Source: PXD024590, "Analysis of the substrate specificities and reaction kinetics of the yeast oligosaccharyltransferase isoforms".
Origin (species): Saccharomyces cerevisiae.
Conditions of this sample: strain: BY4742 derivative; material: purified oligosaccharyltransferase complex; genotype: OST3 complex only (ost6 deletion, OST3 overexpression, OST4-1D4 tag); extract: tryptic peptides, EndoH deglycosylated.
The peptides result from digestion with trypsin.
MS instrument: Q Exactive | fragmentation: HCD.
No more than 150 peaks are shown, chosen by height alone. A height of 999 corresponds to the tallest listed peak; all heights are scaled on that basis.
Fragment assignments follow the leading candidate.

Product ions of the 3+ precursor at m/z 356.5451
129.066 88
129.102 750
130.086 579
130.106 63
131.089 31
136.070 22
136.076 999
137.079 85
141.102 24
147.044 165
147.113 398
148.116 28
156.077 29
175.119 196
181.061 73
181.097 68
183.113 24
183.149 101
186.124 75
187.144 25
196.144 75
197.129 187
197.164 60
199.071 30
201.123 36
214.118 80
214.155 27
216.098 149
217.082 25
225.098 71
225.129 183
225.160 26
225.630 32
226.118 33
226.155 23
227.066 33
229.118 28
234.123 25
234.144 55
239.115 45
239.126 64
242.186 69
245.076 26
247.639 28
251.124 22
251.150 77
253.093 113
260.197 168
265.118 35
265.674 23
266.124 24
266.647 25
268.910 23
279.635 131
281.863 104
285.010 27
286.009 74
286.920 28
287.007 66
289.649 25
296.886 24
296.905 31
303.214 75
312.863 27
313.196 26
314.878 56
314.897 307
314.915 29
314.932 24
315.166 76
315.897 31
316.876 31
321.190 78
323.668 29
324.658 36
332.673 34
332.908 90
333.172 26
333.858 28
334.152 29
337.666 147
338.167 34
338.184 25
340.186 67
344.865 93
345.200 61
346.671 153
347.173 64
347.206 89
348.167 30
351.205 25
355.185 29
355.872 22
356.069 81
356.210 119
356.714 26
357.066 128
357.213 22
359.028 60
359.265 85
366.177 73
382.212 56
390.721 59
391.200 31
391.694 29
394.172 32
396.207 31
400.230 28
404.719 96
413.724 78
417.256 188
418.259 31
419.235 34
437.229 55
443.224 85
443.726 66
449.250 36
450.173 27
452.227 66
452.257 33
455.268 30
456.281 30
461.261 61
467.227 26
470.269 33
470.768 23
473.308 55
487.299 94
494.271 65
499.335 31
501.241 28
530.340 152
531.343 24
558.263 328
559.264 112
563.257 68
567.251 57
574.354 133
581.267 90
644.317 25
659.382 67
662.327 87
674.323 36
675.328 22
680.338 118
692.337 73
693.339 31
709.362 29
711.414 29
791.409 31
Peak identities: y1 +K 147.113, y2 +L 260.197, y3 +V 359.265, y4 +N 473.308, y5 +T 574.354, y6 +H 711.414, y7²⁺ +D 413.724, y8²⁺ +L 470.269, b2 +KL 242.186, b4 +DH 494.271, b4²⁺ 247.639, b6 +TN 709.362, b7²⁺ +V 404.719, b8²⁺ +L 461.261, y1-H2O 129.102, y1-NH3 130.086, y4-NH3 456.281, y6-H2O²⁺ 347.206, b2-NH3 225.160, b3-NH3 340.186, b4-NH3²⁺ 239.126, b5-NH3²⁺ 289.649, b6-NH3 692.337, b6-NH3²⁺ 346.671, b7-NH3 791.409, b7-NH3²⁺ 396.207, b8-H2O²⁺ 452.257, internal TNV 315.166, internal LDH 366.177, internal HTNV 452.227, internal LDHT 467.227, y1-H2O+i 130.106, y1-NH3+i 131.089, y1+i 148.116, b6-NH3²⁺+i 347.173, y8²⁺+i 470.768, b6-NH3+i 693.339
ID: KLDHTNVLK, 99%
Calculated monoisotopic mass: 1066.6135 Da; Precursor mass error: -0.0 ppm; Cleavages seen: 8 of 8; Measured neutral mass: 1066.613 Da